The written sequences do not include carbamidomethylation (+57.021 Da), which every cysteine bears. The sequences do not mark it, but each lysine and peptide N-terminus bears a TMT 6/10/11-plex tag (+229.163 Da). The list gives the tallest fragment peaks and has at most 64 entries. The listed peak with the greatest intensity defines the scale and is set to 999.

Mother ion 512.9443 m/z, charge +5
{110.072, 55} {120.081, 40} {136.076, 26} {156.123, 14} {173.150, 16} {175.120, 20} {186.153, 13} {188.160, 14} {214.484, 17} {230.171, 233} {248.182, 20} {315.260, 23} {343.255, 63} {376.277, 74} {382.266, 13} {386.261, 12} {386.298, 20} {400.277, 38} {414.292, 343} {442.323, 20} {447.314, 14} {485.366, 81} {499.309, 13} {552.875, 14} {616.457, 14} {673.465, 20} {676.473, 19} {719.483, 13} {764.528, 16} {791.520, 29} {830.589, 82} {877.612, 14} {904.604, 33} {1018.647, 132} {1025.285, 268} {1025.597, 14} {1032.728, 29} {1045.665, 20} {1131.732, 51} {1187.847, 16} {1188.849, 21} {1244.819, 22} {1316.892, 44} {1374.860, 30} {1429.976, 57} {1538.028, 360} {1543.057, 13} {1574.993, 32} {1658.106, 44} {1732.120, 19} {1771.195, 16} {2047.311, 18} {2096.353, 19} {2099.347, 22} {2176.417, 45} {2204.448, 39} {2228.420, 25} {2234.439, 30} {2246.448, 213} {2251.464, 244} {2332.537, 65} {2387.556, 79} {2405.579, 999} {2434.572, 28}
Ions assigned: 376.28 is y1 +K; 830.59 is y3 +PK; 1187.85 is y4 +K; 1316.89 is y5 +E; 1429.98 is y6 +L; 1543.06 is y7 +I; 791.52 is b3 +GKF; 904.60 is b4 +L; 1018.65 is b5 +N; 1131.73 is b6 +I; 1244.82 is b7 +L; 616.46 is a2; 120.08 is F immonium; 230.17 is intact tag; 1188.85 is y4 isotope
Candidate sequences:
1. GKFLNILEKPKK (0.90)
Elemental formula: C107[13C]20H215N22[15N]5O26
Precursor error: -0.1 ppm
From protein: Protein lin-52 homolog (LIN52, Q52LA3)
Position in protein: 105-116
Order not fixed by the main ion series: G1-F3, P10-K11

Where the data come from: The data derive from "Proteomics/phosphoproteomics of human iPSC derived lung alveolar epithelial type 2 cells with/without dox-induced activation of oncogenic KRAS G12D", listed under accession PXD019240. Sample source (organism): Homo sapiens. Proteins were cut into peptides with trypsin. Measured on Q Exactive HF-X. Fragment m/z values are singly charged equivalents where a charge could be assigned, and as recorded otherwise.